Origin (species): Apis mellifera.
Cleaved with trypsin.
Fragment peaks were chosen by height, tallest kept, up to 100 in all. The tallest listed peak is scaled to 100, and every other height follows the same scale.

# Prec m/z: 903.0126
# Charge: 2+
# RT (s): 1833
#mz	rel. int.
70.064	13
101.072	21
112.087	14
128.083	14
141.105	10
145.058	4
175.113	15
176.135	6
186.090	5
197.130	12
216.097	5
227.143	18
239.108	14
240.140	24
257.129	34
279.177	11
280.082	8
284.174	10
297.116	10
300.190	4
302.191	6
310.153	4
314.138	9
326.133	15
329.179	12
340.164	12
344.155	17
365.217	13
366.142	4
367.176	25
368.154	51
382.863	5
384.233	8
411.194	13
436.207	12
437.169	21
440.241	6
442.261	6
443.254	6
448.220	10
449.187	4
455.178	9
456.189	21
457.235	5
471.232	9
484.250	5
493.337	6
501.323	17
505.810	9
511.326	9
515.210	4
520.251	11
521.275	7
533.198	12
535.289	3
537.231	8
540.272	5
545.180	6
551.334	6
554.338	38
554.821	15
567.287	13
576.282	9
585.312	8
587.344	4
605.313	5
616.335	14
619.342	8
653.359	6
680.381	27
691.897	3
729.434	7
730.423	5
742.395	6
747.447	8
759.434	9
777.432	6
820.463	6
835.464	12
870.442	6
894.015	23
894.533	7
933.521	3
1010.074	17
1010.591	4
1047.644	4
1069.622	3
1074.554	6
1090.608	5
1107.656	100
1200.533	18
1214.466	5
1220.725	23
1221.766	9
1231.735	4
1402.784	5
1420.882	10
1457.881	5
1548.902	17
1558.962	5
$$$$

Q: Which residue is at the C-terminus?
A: R, arginine.

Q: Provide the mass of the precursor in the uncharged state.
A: Computed: 1804.011 Da. Method: (m/z − 1.00728) × 2.

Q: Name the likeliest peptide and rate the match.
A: QQGASILPPALLDNLVR
P(correct): 0.99
Alternatives: none

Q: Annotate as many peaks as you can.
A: 70.064 imm(P) | 101.072 a1 | 112.087 imm(R-NH3) | 175.113 y1 | 186.090 internal QG | 216.097 internal GAS | 239.108 b2-H2O | 257.129 b2 | 297.116 b3-NH3 | 314.138 b3 | 329.179 internal GASI | 344.155 internal QGAS | 367.176 b4-H2O | 368.154 b4-NH3 | 455.178 b5-NH3 | 501.323 y4 | 505.810 y9++ | 554.338 y10++ | 567.287 b6-H2O | 585.312 b6 | 616.335 y5 | 680.381 b7-H2O | 729.434 y6 | 777.432 b8-H2O | 894.015 prec-H2O++ | 894.533 prec-NH3++ | 1010.591 y9 | 1090.608 y10-NH3 | 1107.656 y10 | 1220.725 y11 | 1420.882 y13 | 1548.902 y15

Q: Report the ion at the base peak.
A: The peak at m/z 1107.656 comes from y10, that is, the last 10 residues (PPALLDNLVR), charge 1+.

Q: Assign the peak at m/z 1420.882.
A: The signal at m/z 1420.882 is annotated y13: the last 13 residues (SILPPALLDNLVR), charge 1+.

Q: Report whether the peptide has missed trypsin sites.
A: No.

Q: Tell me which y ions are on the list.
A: y1, y4, y5, y6, y9, y10, y11, y13 and y15.